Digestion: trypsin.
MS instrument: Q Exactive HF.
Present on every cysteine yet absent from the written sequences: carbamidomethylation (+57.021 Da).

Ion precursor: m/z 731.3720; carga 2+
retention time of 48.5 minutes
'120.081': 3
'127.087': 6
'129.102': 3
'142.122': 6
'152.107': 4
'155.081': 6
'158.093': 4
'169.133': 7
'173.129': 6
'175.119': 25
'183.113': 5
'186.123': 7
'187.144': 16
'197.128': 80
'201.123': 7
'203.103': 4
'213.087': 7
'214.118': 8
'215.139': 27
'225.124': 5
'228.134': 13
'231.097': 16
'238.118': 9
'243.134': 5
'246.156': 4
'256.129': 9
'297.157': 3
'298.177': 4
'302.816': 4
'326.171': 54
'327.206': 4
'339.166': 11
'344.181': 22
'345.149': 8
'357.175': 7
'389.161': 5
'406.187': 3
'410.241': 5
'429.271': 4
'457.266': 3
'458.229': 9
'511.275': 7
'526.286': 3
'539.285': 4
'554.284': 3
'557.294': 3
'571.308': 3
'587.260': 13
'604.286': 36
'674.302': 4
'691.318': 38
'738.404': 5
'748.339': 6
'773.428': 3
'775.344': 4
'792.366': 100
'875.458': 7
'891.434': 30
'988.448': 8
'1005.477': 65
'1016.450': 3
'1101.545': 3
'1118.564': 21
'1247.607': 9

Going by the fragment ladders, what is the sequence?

The precursor ion (m/z 731.3720, charge 2+) has a neutral mass of 1460.729 Da.

y-ion ladder, read starting at the C-terminus, from H2O plus a proton (19.018):
y1 175.119: +156.101 = R
y2 246.156: +71.037 = A
y3 406.187: +160.031 = C(+57.02)
y5 604.286: +198.099 = a gap that could be P + T
y6 691.318: +87.032 = S
y7 792.366: +101.048 = T
y8 891.434: +99.068 = V
y9 1005.477: +114.043 = N
y10 1118.564: +113.087 = L/I
y11 1247.607: +129.043 = E
Step from the last y ion to MH+: 214.13 = a gap that could be L/I + T

b ladder, read from the N-terminal end, beginning with a proton (1.007):
b2 215.139: +214.132 = a gap that could be L/I + T
b3 344.181: +129.042 = E
b4 457.266: +113.085 = L/I
b5 571.308: +114.042 = N

Putting the steps together: [214.132 Da]ELNVTS[198.099 Da]CAR. This is not a full sequence. L = Leu or Ile.

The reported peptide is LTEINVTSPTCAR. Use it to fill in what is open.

LT accounts for the 214.132 gap (calc. 214.132).
PT accounts for the 198.099 gap (calc. 198.100).
Total: 1460.729 Da calculated, 1460.729 Da from the precursor.

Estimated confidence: high
Marked peaks: 792.366 = y7+, 197.128 = b2-H2O+, 1005.477 = y9+, 326.171 = b3-H2O+, 691.318 = y6+, 604.286 = y5+, 891.434 = y8+, 215.139 = b2+, 175.119 = y1+, 344.181 = b3+, 1118.564 = y10+, 187.144 = a2+, 231.097 = TE internal, 228.134 = IN internal, 587.260 = y5-NH3+, 339.166 = EIN-H2O internal, 1247.607 = y11+, 214.118 = NV internal, 988.448 = y9-NH3+, 357.175 = EIN internal, 186.123 = NV-CO internal, 213.087 = TE-H2O internal, 201.123 = VT internal, 173.129 = VT-CO internal, 225.124 = EI-H2O internal, 183.113 = VT-H2O internal, 389.161 = y3-NH3+, 243.134 = EI internal, 246.156 = y2+, 429.271 = a4+, 158.093 = y1-NH3+, 203.103 = TE-CO internal, 775.344 = y7-NH3+, 554.284 = b5-NH3+, 406.187 = y3+, 457.266 = b4+, 571.308 = b5+
Probably co-isolated: GPTISIATACTSGVHNIGHAAR [z=3] - 155.081 = b2+, 256.129 = b3+, 511.275 = y5+, 738.404 = y7+, 875.458 = y8+